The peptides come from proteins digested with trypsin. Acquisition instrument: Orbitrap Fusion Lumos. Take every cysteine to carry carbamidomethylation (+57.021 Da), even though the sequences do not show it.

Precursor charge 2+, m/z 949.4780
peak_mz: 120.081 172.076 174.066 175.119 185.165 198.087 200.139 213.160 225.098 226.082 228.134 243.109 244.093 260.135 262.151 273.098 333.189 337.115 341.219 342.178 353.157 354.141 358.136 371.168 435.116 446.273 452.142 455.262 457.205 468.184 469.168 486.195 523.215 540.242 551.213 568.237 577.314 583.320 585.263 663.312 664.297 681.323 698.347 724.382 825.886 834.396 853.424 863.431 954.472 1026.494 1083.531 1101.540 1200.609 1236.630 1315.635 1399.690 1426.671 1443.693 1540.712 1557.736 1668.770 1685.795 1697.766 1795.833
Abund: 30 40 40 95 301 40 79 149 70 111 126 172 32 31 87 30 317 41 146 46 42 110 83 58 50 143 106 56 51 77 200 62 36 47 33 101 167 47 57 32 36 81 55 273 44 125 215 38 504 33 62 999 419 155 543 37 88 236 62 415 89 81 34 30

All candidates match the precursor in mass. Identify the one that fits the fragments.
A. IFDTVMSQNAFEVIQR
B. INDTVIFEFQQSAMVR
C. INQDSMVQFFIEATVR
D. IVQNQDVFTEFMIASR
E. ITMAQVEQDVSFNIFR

Answer: D
Series b and y, matched ions: 1 for A, 2 for B, 3 for C, 19 for D and 1 for E.

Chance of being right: 99%
What each peak is: 175.12 = y1, 262.15 = y2, 333.19 = y3, 446.27 = y4, 577.31 = y5, 724.38 = y6, 853.42 = y7, 954.47 = y8, 1101.54 = y9, 1200.61 = y10, 1315.64 = y11, 1443.69 = y12, 1557.74 = y13, 1685.80 = y14, 213.16 = b2, 341.22 = b3, 455.26 = b4, 583.32 = b5, 698.35 = b6, 1083.53 = y9-H2O, 1426.67 = y12-NH3, 1540.71 = y13-NH3, 1668.77 = y14-NH3, 834.40 = y14-H2O++, 681.32 = b6-NH3, 185.17 = a2, 200.14 = int. VQ-CO, 228.13 = int. VQ, 243.11 = int. QN, 244.09 = int. QD, 342.18 = int. VQN, 358.14 = int. NQD, 371.17 = int. QNQ, 457.21 = int. NQDV, 486.20 = int. QNQD, 120.08 = Imm-F